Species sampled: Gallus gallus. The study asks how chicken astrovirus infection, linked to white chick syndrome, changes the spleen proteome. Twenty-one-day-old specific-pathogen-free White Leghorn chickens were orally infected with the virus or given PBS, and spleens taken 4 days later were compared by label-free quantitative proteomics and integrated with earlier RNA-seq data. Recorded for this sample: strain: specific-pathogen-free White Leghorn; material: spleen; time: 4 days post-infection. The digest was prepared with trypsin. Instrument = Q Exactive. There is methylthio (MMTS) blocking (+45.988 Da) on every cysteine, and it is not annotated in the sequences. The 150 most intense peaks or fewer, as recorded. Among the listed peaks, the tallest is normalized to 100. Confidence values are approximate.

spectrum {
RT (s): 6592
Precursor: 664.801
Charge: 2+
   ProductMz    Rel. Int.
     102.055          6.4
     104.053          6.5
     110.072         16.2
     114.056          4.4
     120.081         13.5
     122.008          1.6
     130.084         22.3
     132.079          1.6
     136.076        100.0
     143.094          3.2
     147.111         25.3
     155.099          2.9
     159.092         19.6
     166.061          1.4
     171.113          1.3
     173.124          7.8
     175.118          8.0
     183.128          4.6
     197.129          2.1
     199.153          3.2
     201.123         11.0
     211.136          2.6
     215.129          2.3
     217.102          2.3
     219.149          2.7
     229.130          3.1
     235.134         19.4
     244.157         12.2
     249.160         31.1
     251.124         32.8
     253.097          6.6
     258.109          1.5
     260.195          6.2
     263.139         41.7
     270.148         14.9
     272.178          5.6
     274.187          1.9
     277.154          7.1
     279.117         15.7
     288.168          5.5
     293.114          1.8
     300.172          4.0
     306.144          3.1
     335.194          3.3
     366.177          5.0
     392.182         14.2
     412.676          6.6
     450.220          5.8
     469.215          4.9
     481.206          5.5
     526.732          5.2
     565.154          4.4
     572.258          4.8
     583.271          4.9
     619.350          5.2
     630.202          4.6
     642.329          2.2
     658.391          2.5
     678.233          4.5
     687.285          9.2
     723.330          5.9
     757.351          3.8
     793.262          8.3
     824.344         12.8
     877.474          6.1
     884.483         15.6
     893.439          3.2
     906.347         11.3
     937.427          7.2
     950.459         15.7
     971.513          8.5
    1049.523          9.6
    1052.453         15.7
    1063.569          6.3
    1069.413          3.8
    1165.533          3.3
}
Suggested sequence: YLDLHDCYLK
Conf.: 0.99
PTMs: only the fixed ones; Molecular formula: C60H89N13O17S2; Matched intensity: 46%; Cleavages seen: 9 of 9; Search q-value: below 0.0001; Protein match: Splicing factor 3a subunit 3 (SF3A3, Q5F387); Position in protein: 139-148; Order not fixed by the main ion series: none
Fragment matches:
immonium H 110.072
y(1)-NH3 130.084
immonium Y 136.076
y(1) 147.111
a(2) 249.160
y(2) 260.195
b(2) 277.154
int. DLH 366.177
b(3) 392.182
y(6)^2 412.676
y(7)^2 469.215
int. DLHD 481.206
y(8)^2 526.732
int. HDCY 565.154
y(4) 572.258
y(9)^2 583.271
b(5) 642.329
y(5) 687.285
b(6) 757.351
y(6) 824.344
b(7) 906.347
y(7) 937.427
y(8) 1052.453
b(8) 1069.413
y(9) 1165.533
Probable second peptide in the scan: MFVGGLSWDTSK (2+, m/z 664.32): b(2) 279.117, y(3) 335.194, y(4) 450.220, y(6) 723.330, y(8) 893.439, y(9) 950.459, y(10) 1049.523